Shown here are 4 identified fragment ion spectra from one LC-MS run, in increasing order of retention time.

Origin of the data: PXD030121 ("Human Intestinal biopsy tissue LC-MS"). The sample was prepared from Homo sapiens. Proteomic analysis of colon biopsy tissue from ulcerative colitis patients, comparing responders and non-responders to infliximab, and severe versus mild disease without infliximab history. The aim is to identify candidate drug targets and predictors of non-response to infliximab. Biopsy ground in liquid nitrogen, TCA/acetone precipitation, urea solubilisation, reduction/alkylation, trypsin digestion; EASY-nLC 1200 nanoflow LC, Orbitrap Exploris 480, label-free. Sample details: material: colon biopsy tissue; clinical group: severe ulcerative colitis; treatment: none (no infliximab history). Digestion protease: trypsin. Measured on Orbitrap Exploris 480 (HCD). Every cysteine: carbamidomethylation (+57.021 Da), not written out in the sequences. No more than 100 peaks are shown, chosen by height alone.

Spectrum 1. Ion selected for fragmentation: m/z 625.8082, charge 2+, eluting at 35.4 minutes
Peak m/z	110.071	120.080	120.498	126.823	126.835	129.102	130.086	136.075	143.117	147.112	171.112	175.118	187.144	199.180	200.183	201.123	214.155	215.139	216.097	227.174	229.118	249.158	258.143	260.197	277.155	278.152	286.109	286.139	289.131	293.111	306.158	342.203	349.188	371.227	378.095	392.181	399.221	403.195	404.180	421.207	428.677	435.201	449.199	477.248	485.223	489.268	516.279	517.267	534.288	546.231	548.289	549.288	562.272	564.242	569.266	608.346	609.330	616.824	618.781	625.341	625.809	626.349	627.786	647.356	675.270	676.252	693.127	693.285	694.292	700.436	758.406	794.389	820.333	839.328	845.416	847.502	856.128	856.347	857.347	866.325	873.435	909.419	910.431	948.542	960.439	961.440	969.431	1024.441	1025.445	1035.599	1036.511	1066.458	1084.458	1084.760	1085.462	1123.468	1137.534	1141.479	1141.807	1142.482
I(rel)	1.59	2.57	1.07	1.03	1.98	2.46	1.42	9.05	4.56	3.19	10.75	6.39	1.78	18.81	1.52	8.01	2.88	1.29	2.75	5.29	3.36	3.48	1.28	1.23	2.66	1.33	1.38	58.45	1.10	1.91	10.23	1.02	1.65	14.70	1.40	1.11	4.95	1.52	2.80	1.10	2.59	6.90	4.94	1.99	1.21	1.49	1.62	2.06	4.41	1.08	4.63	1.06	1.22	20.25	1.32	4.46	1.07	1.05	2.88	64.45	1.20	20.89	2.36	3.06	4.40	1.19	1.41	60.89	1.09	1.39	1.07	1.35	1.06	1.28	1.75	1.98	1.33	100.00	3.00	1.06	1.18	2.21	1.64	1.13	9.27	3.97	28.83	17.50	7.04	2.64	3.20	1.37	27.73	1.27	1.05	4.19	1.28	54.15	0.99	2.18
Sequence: LIDDM[Oxidation]VAQAMK
Probability correct: 90%
Other contenders: none in contention
Mods: oxidation on M5; Chemical formula: C52H91N13O18S2; Bond coverage: 10 of 10; Measured neutral mass: 1249.602 Da; Residues whose order the peaks leave open: none
Identified fragments:
129.102	y1-H2O
130.086	y1-NH3
147.112	y1
199.180	a2
200.183	a2 iso1
227.174	b2
278.152	y2
342.203	b3
349.188	y3
477.248	y4
548.289	y5
549.288	y5 iso1
569.266	y10++
625.809	prec++
647.356	y6
794.389	y7
845.416	y8-CH4SO
909.419	y8
960.439	y9-CH4SO
961.440	y9-CH4SO iso1
1024.441	y9
1025.445	y9 iso1
1137.534	y10

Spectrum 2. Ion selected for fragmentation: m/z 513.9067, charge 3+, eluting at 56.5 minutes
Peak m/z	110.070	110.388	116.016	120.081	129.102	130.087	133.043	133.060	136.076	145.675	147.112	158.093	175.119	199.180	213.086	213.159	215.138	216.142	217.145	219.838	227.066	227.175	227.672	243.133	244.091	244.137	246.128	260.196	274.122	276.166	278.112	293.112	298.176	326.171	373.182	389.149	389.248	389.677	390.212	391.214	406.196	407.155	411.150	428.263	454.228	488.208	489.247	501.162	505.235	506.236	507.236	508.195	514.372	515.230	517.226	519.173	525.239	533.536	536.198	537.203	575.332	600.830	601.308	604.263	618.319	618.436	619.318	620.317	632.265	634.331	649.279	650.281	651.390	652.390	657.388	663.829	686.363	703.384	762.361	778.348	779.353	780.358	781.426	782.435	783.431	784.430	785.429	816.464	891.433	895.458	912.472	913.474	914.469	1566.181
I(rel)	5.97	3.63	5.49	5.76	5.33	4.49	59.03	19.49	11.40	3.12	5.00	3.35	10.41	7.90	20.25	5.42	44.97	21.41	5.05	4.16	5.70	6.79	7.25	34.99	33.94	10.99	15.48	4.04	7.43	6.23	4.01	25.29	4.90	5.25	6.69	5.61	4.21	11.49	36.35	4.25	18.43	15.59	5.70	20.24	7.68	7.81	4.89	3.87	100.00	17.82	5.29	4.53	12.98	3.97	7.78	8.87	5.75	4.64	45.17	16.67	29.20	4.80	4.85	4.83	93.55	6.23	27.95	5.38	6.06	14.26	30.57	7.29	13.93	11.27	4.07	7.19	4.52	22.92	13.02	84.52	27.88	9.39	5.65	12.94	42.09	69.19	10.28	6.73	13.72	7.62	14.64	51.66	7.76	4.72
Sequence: DQYELLCLDNTR
Probability correct: 99%
Other contenders: none in contention
Mods: only the fixed ones; Chemical formula: C64H102N18O24S; Bond coverage: 10 of 11; Measured neutral mass: 1538.698 Da; Residues whose order the peaks leave open: D1-Q2
Identified fragments:
133.043	imm(C(cam))
136.076	imm(Y)
158.093	y1-NH3
175.119	y1
199.180	internal LL-CO
215.138	internal EL-CO
227.066	b2-NH3
227.175	internal LL
243.133	internal EL
244.091	b2
244.137	internal EL iso1
246.128	internal LC-CO
274.122	internal LC
276.166	y2
293.112	internal YE
373.182	y3-NH3
389.149	b3-H2O
389.677	y6++
390.212	y3
391.214	y3 iso1
406.196	internal YEL
407.155	b3
488.208	y4-NH3
505.235	y4
506.236	y4 iso1
507.236	y4 iso2
519.173	b4-NH3
536.198	b4
537.203	b4 iso1
618.319	y5
619.318	y5 iso1
620.317	y5 iso2
649.279	b5
650.281	b5 iso1
762.361	b6
778.348	y6
779.353	y6 iso1
780.358	y6 iso2
891.433	y7

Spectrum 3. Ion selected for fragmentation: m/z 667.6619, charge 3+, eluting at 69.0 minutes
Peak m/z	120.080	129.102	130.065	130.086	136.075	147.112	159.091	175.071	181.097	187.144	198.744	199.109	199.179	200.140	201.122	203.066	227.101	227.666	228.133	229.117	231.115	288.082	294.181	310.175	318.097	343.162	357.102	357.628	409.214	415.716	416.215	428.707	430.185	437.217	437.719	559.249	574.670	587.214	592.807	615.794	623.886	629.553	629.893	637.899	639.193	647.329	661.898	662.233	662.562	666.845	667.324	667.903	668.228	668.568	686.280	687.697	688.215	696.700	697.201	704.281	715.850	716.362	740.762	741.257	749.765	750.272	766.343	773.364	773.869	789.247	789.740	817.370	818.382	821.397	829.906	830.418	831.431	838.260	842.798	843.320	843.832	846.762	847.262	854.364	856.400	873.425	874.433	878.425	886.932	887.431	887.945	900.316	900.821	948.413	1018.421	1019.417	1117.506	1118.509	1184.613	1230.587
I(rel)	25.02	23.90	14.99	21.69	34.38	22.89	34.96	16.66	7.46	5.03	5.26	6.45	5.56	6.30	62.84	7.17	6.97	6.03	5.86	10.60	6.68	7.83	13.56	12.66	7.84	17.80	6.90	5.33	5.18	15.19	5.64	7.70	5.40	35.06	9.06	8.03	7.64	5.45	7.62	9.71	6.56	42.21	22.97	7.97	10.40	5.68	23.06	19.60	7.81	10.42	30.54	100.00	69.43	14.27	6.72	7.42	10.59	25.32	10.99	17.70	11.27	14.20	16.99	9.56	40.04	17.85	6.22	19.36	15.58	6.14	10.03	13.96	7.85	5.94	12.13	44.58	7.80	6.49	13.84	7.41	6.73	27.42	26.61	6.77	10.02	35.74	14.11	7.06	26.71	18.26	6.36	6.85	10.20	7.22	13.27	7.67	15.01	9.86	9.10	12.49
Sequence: DINLDSIIVDHQNDSFR
Probability correct: 99%
Other contenders: none in contention
Mods: none; Chemical formula: C85H133N25O31; Bond coverage: 9 of 16; Measured neutral mass: 1999.964 Da; Residues whose order the peaks leave open: D1-I2, S6-I7, D10-H11, Q12-D14, S15-R17
Identified fragments:
120.080	imm(F)
201.122	a2
229.117	b2
343.162	b3
409.214	y3
559.249	y9++
615.794	y10++
715.850	y12++
766.343	y6
773.364	y13++
773.869	y13++ iso1
821.397	y14-NH3++
829.906	y14++
878.425	y15-NH3++
886.932	y15++
887.431	y15++ iso1
1018.421	y8
1019.417	y8 iso1
1117.506	y9
1118.509	y9 iso1
1230.587	y10

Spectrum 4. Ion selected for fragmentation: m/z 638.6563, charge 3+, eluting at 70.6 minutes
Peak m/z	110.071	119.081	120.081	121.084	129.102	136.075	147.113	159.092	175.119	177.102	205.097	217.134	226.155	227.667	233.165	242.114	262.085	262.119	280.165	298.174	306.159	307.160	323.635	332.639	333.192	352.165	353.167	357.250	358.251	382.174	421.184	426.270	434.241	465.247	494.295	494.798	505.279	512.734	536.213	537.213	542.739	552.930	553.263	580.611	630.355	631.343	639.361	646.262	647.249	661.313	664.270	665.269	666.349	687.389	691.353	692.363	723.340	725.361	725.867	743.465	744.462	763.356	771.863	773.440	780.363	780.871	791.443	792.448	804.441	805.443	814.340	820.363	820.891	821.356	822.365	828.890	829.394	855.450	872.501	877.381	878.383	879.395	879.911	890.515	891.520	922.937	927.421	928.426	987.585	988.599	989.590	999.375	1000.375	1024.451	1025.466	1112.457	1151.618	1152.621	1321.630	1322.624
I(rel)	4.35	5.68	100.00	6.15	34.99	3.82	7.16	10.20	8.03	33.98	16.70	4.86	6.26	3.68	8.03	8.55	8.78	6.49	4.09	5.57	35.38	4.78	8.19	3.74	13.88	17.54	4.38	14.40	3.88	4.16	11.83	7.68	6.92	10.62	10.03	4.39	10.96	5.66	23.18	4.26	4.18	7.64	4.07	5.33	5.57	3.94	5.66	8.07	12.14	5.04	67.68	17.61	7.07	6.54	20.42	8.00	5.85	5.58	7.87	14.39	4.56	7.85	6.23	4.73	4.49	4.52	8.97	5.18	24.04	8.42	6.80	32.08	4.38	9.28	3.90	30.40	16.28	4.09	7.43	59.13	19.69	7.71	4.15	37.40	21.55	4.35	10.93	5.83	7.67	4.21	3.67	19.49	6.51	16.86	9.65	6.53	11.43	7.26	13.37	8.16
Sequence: GFFIKPTVFGGVQDDMR
Probability correct: 99%
Other contenders: none in contention
Mods: none; Chemical formula: C88H132N22O24S; Bond coverage: 14 of 16; Measured neutral mass: 1912.947 Da; Residues whose order the peaks leave open: G1-F2, P6-T7
Identified fragments:
120.081	imm(F)
121.084	imm(F) iso1
175.119	y1
177.102	a2
205.097	b2
226.155	internal KP
262.119	internal FGG
280.165	internal PTV-H2O
298.174	internal PTV
306.159	y2
307.160	y2 iso1
323.635	y5-H2O++
332.639	y5++
352.165	b3
353.167	b3 iso1
382.174	y6++
421.184	y3
426.270	internal KPTV
465.247	b4
512.734	y9++
536.213	y4
537.213	y4 iso1
646.262	y5-H2O
647.249	y5-NH3
661.313	y12++
664.270	y5
665.269	y5 iso1
725.361	y13++
725.867	y13++ iso1
773.440	b7-H2O
791.443	b7
792.448	b7 iso1
820.363	y7
872.501	b8-H2O
877.381	y8
878.383	y8 iso1
879.395	y8 iso2
890.515	b8
891.520	b8 iso1
1024.451	y9
1151.618	b11
1152.621	b11 iso1
1321.630	y12
1322.624	y12 iso1
Probable second peptide in the scan: TCPKPDDLPFSTVVPLK, 3+, precursor 638.67. Ions: y1 147.113, b2 262.085, y3 357.250, y7 743.465, b7 814.340, b8 927.421, y9 987.585